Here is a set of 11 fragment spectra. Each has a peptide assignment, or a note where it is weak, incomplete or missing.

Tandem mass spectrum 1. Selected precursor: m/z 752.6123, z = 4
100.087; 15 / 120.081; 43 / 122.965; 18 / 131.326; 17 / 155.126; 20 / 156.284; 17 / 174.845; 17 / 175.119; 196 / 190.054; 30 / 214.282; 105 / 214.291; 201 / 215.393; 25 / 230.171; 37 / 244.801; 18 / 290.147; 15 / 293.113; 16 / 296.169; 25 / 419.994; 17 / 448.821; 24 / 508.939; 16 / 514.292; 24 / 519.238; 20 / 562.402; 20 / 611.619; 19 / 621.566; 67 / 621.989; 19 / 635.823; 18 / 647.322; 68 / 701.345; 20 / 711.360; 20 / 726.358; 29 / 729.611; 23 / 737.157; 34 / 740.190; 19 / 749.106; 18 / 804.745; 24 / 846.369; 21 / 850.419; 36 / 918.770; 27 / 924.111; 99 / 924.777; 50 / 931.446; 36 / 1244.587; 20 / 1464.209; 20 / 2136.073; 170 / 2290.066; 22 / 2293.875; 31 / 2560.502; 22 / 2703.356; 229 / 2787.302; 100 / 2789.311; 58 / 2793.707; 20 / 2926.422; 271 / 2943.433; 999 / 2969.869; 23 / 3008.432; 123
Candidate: [+42.0106]-M[+15.9949]DFQHRPGGK[+229.1629]TGSGGVASSSESNRDR
Estimated probability: 0.60
Alternative assignments: none
Annotation:
100.087; 15 n/a / 120.081; 43 imm F / 122.965; 18 n/a / 131.326; 17 n/a / 155.126; 20 n/a / 156.284; 17 n/a / 174.845; 17 n/a / 175.119; 196 y1 / 190.054; 30 b1 / 214.282; 105 n/a / 214.291; 201 n/a / 215.393; 25 n/a / 230.171; 37 whole tag / 244.801; 18 n/a / 290.147; 15 y2 / 293.113; 16 n/a / 296.169; 25 n/a / 419.994; 17 n/a / 448.821; 24 n/a / 508.939; 16 n/a / 514.292; 24 n/a / 519.238; 20 y9++ / 562.402; 20 n/a / 611.619; 19 n/a / 621.566; 67 n/a / 621.989; 19 n/a / 635.823; 18 n/a / 647.322; 68 y5 / 701.345; 20 n/a / 711.360; 20 n/a / 726.358; 29 n/a / 729.611; 23 n/a / 737.157; 34 n/a / 740.190; 19 n/a / 749.106; 18 n/a / 804.745; 24 n/a / 846.369; 21 y7-NH3 / 850.419; 36 n/a / 918.770; 27 n/a / 924.111; 99 n/a / 924.777; 50 n/a / 931.446; 36 n/a / 1244.587; 20 n/a / 1464.209; 20 n/a / 2136.073; 170 n/a / 2290.066; 22 n/a / 2293.875; 31 n/a / 2560.502; 22 n/a / 2703.356; 229 y24 / 2787.302; 100 n/a / 2789.311; 58 n/a / 2793.707; 20 n/a / 2926.422; 271 n/a / 2943.433; 999 n/a / 2969.869; 23 n/a / 3008.432; 123 n/a

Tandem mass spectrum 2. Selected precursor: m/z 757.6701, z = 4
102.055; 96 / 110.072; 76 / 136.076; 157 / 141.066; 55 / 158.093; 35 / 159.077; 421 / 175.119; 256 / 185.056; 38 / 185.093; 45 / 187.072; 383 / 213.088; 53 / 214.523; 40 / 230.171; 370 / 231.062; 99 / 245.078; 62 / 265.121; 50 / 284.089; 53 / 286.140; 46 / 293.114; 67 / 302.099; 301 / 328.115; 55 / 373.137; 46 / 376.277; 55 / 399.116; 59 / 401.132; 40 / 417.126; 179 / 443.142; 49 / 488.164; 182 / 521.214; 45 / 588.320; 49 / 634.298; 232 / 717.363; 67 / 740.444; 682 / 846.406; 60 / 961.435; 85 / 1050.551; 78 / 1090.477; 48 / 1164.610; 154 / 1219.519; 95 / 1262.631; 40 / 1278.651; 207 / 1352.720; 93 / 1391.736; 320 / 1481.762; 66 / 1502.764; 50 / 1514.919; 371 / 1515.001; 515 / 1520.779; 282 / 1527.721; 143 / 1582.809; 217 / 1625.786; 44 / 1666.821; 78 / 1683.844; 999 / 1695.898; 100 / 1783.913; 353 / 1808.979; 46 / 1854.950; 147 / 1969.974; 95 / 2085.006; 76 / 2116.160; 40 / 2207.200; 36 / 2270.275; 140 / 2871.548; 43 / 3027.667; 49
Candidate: not identified

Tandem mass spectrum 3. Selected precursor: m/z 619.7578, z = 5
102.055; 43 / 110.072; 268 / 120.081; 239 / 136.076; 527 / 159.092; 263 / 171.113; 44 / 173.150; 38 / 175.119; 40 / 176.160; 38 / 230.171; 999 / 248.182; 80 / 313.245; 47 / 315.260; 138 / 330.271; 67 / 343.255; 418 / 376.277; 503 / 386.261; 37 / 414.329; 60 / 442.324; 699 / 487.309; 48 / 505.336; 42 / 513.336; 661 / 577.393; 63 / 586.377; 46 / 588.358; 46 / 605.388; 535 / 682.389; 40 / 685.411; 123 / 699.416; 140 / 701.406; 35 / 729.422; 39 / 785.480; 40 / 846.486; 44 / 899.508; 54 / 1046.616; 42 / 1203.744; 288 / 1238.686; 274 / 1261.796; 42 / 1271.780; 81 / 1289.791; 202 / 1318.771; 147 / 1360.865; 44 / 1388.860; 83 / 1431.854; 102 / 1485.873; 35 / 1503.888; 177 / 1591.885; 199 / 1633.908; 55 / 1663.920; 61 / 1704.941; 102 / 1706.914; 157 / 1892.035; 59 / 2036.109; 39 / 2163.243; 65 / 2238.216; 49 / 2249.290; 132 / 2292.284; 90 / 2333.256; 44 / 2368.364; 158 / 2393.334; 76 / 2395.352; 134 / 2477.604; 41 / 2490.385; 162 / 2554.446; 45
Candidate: no confident match

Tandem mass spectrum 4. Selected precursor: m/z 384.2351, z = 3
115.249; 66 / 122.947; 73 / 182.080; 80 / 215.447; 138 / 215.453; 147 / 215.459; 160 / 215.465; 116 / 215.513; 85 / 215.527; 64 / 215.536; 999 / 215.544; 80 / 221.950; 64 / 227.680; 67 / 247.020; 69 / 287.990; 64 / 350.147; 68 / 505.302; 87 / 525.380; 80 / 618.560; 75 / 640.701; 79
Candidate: no confident match

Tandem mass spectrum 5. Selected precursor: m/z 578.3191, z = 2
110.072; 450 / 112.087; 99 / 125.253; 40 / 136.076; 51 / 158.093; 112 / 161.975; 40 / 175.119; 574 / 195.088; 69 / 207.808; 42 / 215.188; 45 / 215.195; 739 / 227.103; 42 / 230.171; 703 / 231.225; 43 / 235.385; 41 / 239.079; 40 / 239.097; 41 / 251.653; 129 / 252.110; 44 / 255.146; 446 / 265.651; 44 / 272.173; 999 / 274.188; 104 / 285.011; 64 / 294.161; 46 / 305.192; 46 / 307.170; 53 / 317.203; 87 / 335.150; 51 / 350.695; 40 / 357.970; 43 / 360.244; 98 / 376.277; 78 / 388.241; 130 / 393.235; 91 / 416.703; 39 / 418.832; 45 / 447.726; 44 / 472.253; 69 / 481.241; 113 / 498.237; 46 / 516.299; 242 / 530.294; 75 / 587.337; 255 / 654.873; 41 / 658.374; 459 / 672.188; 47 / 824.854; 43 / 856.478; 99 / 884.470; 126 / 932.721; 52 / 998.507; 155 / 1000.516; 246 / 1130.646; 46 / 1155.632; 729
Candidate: [+229.1629]-SAQAAPEPR
Estimated probability: 0.95
Alternative assignments: none
PTMs: a TMT 6/10/11-plex tag on the N-terminus
Share of listed intensity explained: 61%
Order taken from the database: P6-E7
Annotation:
110.072; 450 n/a / 112.087; 99 imm R-NH3 / 125.253; 40 n/a / 136.076; 51 n/a / 158.093; 112 y1-NH3 / 161.975; 40 n/a / 175.119; 574 y1 / 195.088; 69 n/a / 207.808; 42 n/a / 215.188; 45 n/a / 215.195; 739 n/a / 227.103; 42 internal-PE / 230.171; 703 whole tag / 231.225; 43 n/a / 235.385; 41 n/a / 239.079; 40 n/a / 239.097; 41 n/a / 251.653; 129 n/a / 252.110; 44 n/a / 255.146; 446 y2-NH3 / 265.651; 44 n/a / 272.173; 999 y2 / 274.188; 104 n/a / 285.011; 64 n/a / 294.161; 46 n/a / 305.192; 46 n/a / 307.170; 53 n/a / 317.203; 87 b1 / 335.150; 51 n/a / 350.695; 40 n/a / 357.970; 43 n/a / 360.244; 98 a2 / 376.277; 78 n/a / 388.241; 130 b2 / 393.235; 91 n/a / 416.703; 39 n/a / 418.832; 45 n/a / 447.726; 44 n/a / 472.253; 69 n/a / 481.241; 113 y4-NH3 / 498.237; 46 n/a / 516.299; 242 b3 / 530.294; 75 n/a / 587.337; 255 b4 / 654.873; 41 n/a / 658.374; 459 b5 / 672.188; 47 n/a / 824.854; 43 n/a / 856.478; 99 a7 / 884.470; 126 b7 / 932.721; 52 n/a / 998.507; 155 n/a / 1000.516; 246 n/a / 1130.646; 46 n/a / 1155.632; 729 precursor

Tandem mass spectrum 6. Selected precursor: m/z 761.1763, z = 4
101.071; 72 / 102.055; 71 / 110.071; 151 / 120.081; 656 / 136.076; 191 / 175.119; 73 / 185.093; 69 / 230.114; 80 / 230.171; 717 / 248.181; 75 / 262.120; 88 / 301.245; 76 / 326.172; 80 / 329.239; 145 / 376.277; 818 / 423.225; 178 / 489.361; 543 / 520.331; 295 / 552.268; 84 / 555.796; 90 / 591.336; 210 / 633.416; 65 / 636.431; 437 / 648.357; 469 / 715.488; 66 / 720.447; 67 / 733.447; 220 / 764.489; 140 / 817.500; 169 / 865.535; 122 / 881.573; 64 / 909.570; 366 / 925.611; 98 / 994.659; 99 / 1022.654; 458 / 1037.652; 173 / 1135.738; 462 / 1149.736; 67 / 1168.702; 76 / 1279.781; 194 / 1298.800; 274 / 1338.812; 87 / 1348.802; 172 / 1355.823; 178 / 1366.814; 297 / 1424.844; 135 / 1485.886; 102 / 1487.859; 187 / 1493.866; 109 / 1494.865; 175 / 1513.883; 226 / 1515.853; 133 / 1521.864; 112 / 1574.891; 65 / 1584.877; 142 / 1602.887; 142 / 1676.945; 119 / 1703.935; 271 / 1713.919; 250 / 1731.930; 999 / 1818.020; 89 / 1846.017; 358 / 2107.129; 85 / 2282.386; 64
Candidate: [+229.1629]-QGK[+229.1629]HILYGC[+57.0215]SELFNATQFIK[+229.1629]
Estimated probability: 0.98
Alternative assignments: none
PTMs: a TMT 6/10/11-plex tag on the N-terminus, a TMT 6/10/11-plex tag on K3, carbamidomethylation on C9 and a TMT 6/10/11-plex tag on K20
Share of listed intensity explained: 61%
Order taken from the database: Q1-H4, L12-A15
Annotation:
101.071; 72 imm Q / 102.055; 71 imm E / 110.071; 151 imm H / 120.081; 656 imm F / 136.076; 191 imm Y / 175.119; 73 n/a / 185.093; 69 n/a / 230.114; 80 internal-TQ / 230.171; 717 whole tag / 248.181; 75 n/a / 262.120; 88 internal-FN / 301.245; 76 n/a / 326.172; 80 n/a / 329.239; 145 n/a / 376.277; 818 y1 / 423.225; 178 n/a / 489.361; 543 y2 / 520.331; 295 n/a / 552.268; 84 n/a / 555.796; 90 n/a / 591.336; 210 n/a / 633.416; 65 n/a / 636.431; 437 y3 / 648.357; 469 n/a / 715.488; 66 n/a / 720.447; 67 n/a / 733.447; 220 n/a / 764.489; 140 y4 / 817.500; 169 n/a / 865.535; 122 y5 / 881.573; 64 a4 / 909.570; 366 b4 / 925.611; 98 n/a / 994.659; 99 a5 / 1022.654; 458 b5 / 1037.652; 173 n/a / 1135.738; 462 b6 / 1149.736; 67 n/a / 1168.702; 76 n/a / 1279.781; 194 n/a / 1298.800; 274 b7 / 1338.812; 87 n/a / 1348.802; 172 n/a / 1355.823; 178 b8 / 1366.814; 297 n/a / 1424.844; 135 n/a / 1485.886; 102 n/a / 1487.859; 187 a9 / 1493.866; 109 n/a / 1494.865; 175 n/a / 1513.883; 226 n/a / 1515.853; 133 b9 / 1521.864; 112 n/a / 1574.891; 65 a10 / 1584.877; 142 b10-H2O / 1602.887; 142 b10 / 1676.945; 119 n/a / 1703.935; 271 a11 / 1713.919; 250 b11-H2O / 1731.930; 999 b11 / 1818.020; 89 n/a / 1846.017; 358 n/a / 2107.129; 85 n/a / 2282.386; 64 n/a

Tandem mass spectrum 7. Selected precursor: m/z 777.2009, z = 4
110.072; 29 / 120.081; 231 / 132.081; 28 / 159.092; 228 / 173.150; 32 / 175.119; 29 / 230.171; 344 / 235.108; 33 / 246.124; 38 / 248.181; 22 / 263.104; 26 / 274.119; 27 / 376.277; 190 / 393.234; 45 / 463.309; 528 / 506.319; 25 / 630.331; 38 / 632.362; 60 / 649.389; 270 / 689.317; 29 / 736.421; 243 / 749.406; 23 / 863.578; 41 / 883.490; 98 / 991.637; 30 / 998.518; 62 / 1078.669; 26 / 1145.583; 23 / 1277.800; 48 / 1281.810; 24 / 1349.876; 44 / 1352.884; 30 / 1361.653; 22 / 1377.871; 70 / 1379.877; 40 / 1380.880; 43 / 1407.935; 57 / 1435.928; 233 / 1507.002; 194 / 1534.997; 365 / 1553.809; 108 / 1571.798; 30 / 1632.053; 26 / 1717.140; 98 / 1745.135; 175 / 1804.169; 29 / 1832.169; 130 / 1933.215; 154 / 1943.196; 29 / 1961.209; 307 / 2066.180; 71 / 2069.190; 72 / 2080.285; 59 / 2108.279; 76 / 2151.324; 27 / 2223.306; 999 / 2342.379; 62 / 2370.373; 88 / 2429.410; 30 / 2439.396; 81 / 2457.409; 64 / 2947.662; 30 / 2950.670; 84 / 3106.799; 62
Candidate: [+229.1629]-YLK[+229.1629]QSK[+229.1629]VPLSEFDFSWSK[+229.1629]
Estimated probability: 0.99
Alternative assignments: none
PTMs: a TMT 6/10/11-plex tag on the N-terminus, a TMT 6/10/11-plex tag on K3, a TMT 6/10/11-plex tag on K6 and a TMT 6/10/11-plex tag on K18
Share of listed intensity explained: 86%
Order taken from the database: none
Annotation:
110.072; 29 n/a / 120.081; 231 imm F / 132.081; 28 n/a / 159.092; 228 imm W / 173.150; 32 n/a / 175.119; 29 n/a / 230.171; 344 whole tag / 235.108; 33 internal-FS / 246.124; 38 internal-SW-CO / 248.181; 22 n/a / 263.104; 26 internal-FD / 274.119; 27 internal-SW / 376.277; 190 y1 / 393.234; 45 b1 / 463.309; 528 y2 / 506.319; 25 b2 / 630.331; 38 n/a / 632.362; 60 y3-NH3 / 649.389; 270 y3 / 689.317; 29 internal-PLSEFD / 736.421; 243 y4 / 749.406; 23 n/a / 863.578; 41 b3 / 883.490; 98 y5 / 991.637; 30 b4 / 998.518; 62 y6 / 1078.669; 26 b5 / 1145.583; 23 y7 / 1277.800; 48 n/a / 1281.810; 24 n/a / 1349.876; 44 n/a / 1352.884; 30 n/a / 1361.653; 22 y9 / 1377.871; 70 n/a / 1379.877; 40 n/a / 1380.880; 43 n/a / 1407.935; 57 a6 / 1435.928; 233 b6 / 1507.002; 194 a7 / 1534.997; 365 b7 / 1553.809; 108 n/a / 1571.798; 30 y11 / 1632.053; 26 b8 / 1717.140; 98 a9 / 1745.135; 175 b9 / 1804.169; 29 a10 / 1832.169; 130 b10 / 1933.215; 154 a11 / 1943.196; 29 b11-H2O / 1961.209; 307 b11 / 2066.180; 71 n/a / 2069.190; 72 n/a / 2080.285; 59 a12 / 2108.279; 76 b12 / 2151.324; 27 n/a / 2223.306; 999 b13 / 2342.379; 62 a14 / 2370.373; 88 b14 / 2429.410; 30 a15 / 2439.396; 81 b15-H2O / 2457.409; 64 b15 / 2947.662; 30 n/a / 2950.670; 84 n/a / 3106.799; 62 n/a

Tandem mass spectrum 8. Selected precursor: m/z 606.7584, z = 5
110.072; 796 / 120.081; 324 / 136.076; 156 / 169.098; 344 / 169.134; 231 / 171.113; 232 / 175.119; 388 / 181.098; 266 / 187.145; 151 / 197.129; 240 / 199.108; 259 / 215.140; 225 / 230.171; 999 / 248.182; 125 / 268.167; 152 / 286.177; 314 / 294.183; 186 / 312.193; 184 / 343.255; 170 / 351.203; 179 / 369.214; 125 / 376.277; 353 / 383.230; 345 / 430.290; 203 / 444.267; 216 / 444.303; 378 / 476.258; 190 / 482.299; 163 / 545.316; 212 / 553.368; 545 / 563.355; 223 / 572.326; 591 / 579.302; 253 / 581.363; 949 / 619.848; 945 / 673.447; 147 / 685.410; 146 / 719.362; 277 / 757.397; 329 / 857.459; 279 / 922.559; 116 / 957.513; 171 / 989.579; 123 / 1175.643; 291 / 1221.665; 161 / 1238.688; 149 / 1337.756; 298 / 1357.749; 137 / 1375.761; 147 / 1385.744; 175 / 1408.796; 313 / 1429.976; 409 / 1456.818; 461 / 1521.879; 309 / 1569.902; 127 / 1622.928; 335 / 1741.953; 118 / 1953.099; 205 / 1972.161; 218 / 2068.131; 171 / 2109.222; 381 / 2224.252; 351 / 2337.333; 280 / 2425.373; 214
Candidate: [+229.1629]-LTHLIDHLK[+229.1629]EQEK[+229.1629]SYMK[+229.1629]
Estimated probability: 0.90
Alternative assignments: none
PTMs: a TMT 6/10/11-plex tag on the N-terminus, a TMT 6/10/11-plex tag on K9, a TMT 6/10/11-plex tag on K13 and a TMT 6/10/11-plex tag on K17
Share of listed intensity explained: 25%
Order taken from the database: L4-D6, H7-M16
Annotation:
110.072; 796 imm H / 120.081; 324 n/a / 136.076; 156 imm Y / 169.098; 344 n/a / 169.134; 231 n/a / 171.113; 232 n/a / 175.119; 388 n/a / 181.098; 266 n/a / 187.145; 151 n/a / 197.129; 240 n/a / 199.108; 259 n/a / 215.140; 225 n/a / 230.171; 999 whole tag / 248.182; 125 n/a / 268.167; 152 n/a / 286.177; 314 n/a / 294.183; 186 n/a / 312.193; 184 n/a / 343.255; 170 b1 / 351.203; 179 n/a / 369.214; 125 n/a / 376.277; 353 y1 / 383.230; 345 n/a / 430.290; 203 n/a / 444.267; 216 n/a / 444.303; 378 b2 / 476.258; 190 n/a / 482.299; 163 n/a / 545.316; 212 n/a / 553.368; 545 a3 / 563.355; 223 b3-H2O / 572.326; 591 n/a / 579.302; 253 n/a / 581.363; 949 b3 / 619.848; 945 n/a / 673.447; 147 n/a / 685.410; 146 n/a / 719.362; 277 n/a / 757.397; 329 n/a / 857.459; 279 n/a / 922.559; 116 b6 / 957.513; 171 n/a / 989.579; 123 n/a / 1175.643; 291 n/a / 1221.665; 161 n/a / 1238.688; 149 n/a / 1337.756; 298 n/a / 1357.749; 137 n/a / 1375.761; 147 n/a / 1385.744; 175 n/a / 1408.796; 313 n/a / 1429.976; 409 n/a / 1456.818; 461 n/a / 1521.879; 309 n/a / 1569.902; 127 n/a / 1622.928; 335 n/a / 1741.953; 118 n/a / 1953.099; 205 n/a / 1972.161; 218 n/a / 2068.131; 171 n/a / 2109.222; 381 n/a / 2224.252; 351 n/a / 2337.333; 280 n/a / 2425.373; 214 n/a

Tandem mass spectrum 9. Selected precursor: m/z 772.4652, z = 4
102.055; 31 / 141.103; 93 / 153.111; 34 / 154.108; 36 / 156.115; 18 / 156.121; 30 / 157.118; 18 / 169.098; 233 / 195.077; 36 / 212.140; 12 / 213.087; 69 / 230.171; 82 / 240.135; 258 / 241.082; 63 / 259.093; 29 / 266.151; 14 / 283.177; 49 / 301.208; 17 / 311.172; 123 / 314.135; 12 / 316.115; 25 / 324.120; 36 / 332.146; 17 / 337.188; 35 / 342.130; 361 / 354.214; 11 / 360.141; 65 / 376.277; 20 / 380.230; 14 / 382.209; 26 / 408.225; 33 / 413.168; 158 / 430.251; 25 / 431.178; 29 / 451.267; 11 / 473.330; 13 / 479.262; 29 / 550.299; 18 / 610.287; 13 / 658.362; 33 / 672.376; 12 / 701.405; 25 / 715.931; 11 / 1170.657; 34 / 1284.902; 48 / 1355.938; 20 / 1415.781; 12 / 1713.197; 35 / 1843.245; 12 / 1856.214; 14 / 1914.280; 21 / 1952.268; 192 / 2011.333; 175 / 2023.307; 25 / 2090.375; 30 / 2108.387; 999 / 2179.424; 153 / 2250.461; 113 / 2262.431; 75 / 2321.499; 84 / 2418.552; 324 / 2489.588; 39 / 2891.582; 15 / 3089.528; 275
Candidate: unassigned

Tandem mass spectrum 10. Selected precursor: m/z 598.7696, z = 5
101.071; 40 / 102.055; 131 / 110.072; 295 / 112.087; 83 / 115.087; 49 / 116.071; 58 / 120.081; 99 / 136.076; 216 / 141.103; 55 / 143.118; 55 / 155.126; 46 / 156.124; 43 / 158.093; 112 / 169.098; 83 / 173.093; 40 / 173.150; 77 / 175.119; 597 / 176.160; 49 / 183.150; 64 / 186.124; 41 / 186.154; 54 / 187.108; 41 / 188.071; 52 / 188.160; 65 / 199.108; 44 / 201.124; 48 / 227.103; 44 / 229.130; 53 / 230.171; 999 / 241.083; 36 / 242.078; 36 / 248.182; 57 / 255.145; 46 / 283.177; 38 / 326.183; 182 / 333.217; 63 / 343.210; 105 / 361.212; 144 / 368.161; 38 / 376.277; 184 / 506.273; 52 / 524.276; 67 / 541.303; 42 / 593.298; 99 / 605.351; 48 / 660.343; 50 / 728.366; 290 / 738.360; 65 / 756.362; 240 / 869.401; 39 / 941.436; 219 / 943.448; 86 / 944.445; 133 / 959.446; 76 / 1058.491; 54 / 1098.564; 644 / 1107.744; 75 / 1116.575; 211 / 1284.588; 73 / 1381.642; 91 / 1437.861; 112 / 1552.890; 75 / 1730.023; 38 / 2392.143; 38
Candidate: not identified

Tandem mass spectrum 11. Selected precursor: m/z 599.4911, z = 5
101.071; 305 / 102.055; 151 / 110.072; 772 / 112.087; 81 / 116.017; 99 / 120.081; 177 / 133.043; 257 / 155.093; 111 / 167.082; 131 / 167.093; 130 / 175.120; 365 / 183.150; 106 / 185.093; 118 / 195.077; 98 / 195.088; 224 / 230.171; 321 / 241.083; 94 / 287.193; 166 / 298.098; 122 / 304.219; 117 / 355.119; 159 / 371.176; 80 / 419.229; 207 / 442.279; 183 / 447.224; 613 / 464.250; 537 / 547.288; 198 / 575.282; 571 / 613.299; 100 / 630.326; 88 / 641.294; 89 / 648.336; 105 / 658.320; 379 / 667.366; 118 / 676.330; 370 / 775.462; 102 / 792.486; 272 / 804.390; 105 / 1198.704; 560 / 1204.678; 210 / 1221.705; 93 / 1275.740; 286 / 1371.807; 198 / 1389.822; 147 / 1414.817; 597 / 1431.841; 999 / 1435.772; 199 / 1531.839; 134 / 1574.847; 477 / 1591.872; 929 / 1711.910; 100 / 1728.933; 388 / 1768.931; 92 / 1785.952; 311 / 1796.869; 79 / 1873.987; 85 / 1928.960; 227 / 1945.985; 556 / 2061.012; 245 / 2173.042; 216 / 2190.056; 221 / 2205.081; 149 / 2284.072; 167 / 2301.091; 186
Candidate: [+229.1629]-GC[+57.0215]QTQEDC[+57.0215]GHC[+57.0215]PIC[+57.0215]LRPPRPGLR
Estimated probability: 0.99
Alternative assignments: none
PTMs: a TMT 6/10/11-plex tag on the N-terminus, carbamidomethylation on C2, carbamidomethylation on C8, carbamidomethylation on C11 and carbamidomethylation on C14
Share of listed intensity explained: 75%
Order taken from the database: P12-I13, C14-R16, P17-R19, P20-L22
Annotation:
101.071; 305 imm Q / 102.055; 151 imm E / 110.072; 772 imm H / 112.087; 81 imm R-NH3 / 116.017; 99 n/a / 120.081; 177 n/a / 133.043; 257 imm C(cam) / 155.093; 111 n/a / 167.082; 131 n/a / 167.093; 130 internal-GH-CO / 175.120; 365 y1 / 183.150; 106 n/a / 185.093; 118 n/a / 195.077; 98 n/a / 195.088; 224 internal-GH / 230.171; 321 whole tag / 241.083; 94 n/a / 287.193; 166 b1 / 298.098; 122 internal-HC[+57.0215] / 304.219; 117 n/a / 355.119; 159 internal-C[+57.0215]GH / 371.176; 80 internal-C[+57.0215]PI / 419.229; 207 a2 / 442.279; 183 y4 / 447.224; 613 b2 / 464.250; 537 n/a / 547.288; 198 a3 / 575.282; 571 b3 / 613.299; 100 n/a / 630.326; 88 n/a / 641.294; 89 n/a / 648.336; 105 a4 / 658.320; 379 b4-H2O / 667.366; 118 n/a / 676.330; 370 b4 / 775.462; 102 y7-NH3 / 792.486; 272 y7 / 804.390; 105 b5 / 1198.704; 560 n/a / 1204.678; 210 y10-NH3 / 1221.705; 93 y10 / 1275.740; 286 n/a / 1371.807; 198 n/a / 1389.822; 147 n/a / 1414.817; 597 y12-NH3 / 1431.841; 999 y12 / 1435.772; 199 n/a / 1531.839; 134 n/a / 1574.847; 477 y13-NH3 / 1591.872; 929 y13 / 1711.910; 100 y14-NH3 / 1728.933; 388 y14 / 1768.931; 92 y15-NH3 / 1785.952; 311 y15 / 1796.869; 79 n/a / 1873.987; 85 n/a / 1928.960; 227 y16-NH3 / 1945.985; 556 y16 / 2061.012; 245 y17 / 2173.042; 216 y18-NH3 / 2190.056; 221 y18 / 2205.081; 149 n/a / 2284.072; 167 n/a / 2301.091; 186 y19-NH3

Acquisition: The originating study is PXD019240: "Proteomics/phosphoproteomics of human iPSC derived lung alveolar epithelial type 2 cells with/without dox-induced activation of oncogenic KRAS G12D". The sample originates from Homo sapiens. Proteolysis was carried out with trypsin. Mass spectrometer used: Q Exactive HF-X. Fragments with a clear isotope pattern were recalculated as singly charged ions.